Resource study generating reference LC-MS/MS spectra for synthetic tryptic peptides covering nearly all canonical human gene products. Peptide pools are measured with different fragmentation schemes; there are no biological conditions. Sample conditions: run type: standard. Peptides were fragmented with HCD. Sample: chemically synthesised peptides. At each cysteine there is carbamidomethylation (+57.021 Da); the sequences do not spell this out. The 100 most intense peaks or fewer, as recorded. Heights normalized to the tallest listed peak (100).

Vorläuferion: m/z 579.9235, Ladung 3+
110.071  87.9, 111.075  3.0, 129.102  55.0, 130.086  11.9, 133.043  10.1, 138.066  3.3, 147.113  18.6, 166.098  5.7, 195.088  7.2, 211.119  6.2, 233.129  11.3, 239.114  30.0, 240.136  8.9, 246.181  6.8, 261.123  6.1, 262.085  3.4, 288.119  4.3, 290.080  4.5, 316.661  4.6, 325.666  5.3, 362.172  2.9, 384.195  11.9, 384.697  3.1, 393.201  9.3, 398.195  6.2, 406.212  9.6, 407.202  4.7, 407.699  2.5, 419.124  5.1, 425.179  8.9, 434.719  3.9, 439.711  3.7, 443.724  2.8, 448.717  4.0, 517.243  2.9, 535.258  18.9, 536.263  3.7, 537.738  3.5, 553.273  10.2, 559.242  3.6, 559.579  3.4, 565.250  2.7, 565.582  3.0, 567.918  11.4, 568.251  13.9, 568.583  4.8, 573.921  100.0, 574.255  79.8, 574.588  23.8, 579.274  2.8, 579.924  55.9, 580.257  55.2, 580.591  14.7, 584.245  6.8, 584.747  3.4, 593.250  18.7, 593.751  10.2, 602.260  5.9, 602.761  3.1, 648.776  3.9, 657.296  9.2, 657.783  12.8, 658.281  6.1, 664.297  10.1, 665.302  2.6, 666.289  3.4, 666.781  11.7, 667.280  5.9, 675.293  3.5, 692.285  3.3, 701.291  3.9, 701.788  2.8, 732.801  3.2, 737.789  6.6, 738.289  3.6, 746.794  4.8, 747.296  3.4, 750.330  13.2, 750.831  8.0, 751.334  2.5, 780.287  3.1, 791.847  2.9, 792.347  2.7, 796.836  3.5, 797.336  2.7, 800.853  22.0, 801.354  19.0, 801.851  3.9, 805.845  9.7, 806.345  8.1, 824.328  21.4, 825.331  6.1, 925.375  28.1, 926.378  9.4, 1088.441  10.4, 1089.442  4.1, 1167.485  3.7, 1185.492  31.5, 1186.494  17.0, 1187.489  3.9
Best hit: HTGEKPYTCEECVK (prob. 0.99)
PTMs: only the fixed ones | Formula: C72H112N20O26S2 | Precursor error: -0.7 ppm | Matched intensity: 85% | Backbone bonds with an ion: 12 of 13 | Measured neutral mass: 1736.749 Da
Assigned peaks:
imm. H 110.071
imm. H+i 111.075
y1-H2O 129.102
y1-NH3 130.086
imm. C(cam) 133.043
y1 147.113
a2 211.119
int(PY-CO) 233.129
b2 239.114
y2 246.181
int(PY) 261.123
int(TC) 262.085
int(TGE) 288.119
int(CE) 290.080
b6-H2O²⁺ 316.661
b6²⁺ 325.666
int(PYT) 362.172
b7-H2O²⁺ 398.195
y3 406.212
b7²⁺ 407.202
b7²⁺+i 407.699
int(CEE) 419.124
b4 425.179
b8-H2O²⁺ 448.717
y4-H2O 517.243
y4 535.258
y4+i 536.263
b9²⁺ 537.738
b5 553.273
precursor-H2O³⁺ 573.921
precursor-H2O³⁺+i 574.255
precursor-H2O³⁺+2i 574.588
precursor³⁺ 579.924
precursor³⁺+i 580.257
precursor³⁺+2i 580.591
y9-H2O²⁺ 584.245
y9-H2O²⁺+i 584.747
y9²⁺ 593.250
y9²⁺+i 593.751
b10²⁺ 602.260
b10²⁺+i 602.761
y10²⁺ 657.296
y5 664.297
y5+i 665.302
b11²⁺ 666.781
b11²⁺+i 667.280
b12-H2O²⁺ 737.789
b12-H2O²⁺+i 738.289
b12²⁺ 746.794
b12²⁺+i 747.296
y12²⁺ 750.330
y12²⁺+i 750.831
y12²⁺+2i 751.334
int(PYTCEE) 780.287
y13-H2O²⁺ 791.847
y13-H2O²⁺+i 792.347
y13²⁺ 800.853
y13²⁺+i 801.354
y13²⁺+2i 801.851
y6 824.328
y6+i 825.331
y7 925.375
y7+i 926.378
y8 1088.441
y8+i 1089.442
y9-H2O 1167.485
y9 1185.492
y9+i 1186.494
y9+2i 1187.489